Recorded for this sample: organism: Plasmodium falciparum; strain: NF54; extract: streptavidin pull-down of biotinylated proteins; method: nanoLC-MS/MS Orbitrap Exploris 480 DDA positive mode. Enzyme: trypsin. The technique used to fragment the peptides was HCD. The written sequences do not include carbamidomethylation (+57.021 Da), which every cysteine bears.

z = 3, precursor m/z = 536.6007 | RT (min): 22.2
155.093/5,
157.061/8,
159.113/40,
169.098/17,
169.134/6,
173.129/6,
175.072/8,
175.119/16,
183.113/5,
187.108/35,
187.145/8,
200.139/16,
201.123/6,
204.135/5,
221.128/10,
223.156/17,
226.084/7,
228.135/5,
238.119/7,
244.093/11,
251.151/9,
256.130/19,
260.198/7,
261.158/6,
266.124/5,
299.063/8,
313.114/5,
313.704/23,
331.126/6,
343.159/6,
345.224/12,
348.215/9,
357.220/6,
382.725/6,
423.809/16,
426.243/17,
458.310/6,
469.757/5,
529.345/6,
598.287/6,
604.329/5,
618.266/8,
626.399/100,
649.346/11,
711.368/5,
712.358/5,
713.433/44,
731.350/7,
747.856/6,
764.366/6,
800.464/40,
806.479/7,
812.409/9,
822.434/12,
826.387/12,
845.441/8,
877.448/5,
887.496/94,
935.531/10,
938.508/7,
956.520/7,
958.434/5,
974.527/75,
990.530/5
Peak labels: 173.13: y3^2, 604.33: y6, 764.37: y7, 877.45: y8, 990.53: y9, 747.86: y13^2, 618.27: b5, 731.35: b6, 201.12: a2
First choice: IDDHHILCSDGVVK
Conf.: 0.90
Chemical formula: C68H110N20O23S
Theoretical neutral mass: 1606.7773 Da
Error: +1.8 ppm
Observed mass: 1606.780 Da
Order not shown by the fragments: D2-H5, S9-G11, V12-K14